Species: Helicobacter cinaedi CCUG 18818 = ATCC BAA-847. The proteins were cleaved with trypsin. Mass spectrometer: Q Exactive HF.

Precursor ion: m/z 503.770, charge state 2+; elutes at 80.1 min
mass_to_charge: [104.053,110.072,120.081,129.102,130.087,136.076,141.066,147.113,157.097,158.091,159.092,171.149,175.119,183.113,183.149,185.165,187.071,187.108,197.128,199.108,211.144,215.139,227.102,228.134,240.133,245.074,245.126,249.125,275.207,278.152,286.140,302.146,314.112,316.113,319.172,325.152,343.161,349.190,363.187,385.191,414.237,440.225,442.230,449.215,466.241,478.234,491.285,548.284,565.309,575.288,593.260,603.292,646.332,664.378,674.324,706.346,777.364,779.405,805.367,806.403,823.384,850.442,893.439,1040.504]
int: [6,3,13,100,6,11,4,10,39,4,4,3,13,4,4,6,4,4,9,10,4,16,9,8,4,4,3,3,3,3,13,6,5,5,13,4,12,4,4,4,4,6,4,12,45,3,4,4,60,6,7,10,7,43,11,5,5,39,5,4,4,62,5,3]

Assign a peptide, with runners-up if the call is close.
GVADVVFGSR
ID confidence: near certain, 99%
Other possibilities: -

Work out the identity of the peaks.
immonium F 120.081
a2 129.102
b2 157.097
y1-NH3 158.091
y1 175.119
int AD 187.071
b3 228.134
y2-NH3 245.126
int VAD 286.140
y3-NH3 302.146
y3 319.172
b4-H2O 325.152
b4 343.161
a5 414.237
b5 442.230
y4-NH3 449.215
y4 466.241
y5-NH3 548.284
y5 565.309
y6 664.378
y7 779.405
y8 850.442
Likely also present: DRPAYAMIDEAMK/3 at m/z 504.24, with y1 147.113, y2 278.152, y3 349.190, b4 440.225, y4 478.234, y5 593.260, b5 603.292, b6 674.324, y6 706.346, b7 805.367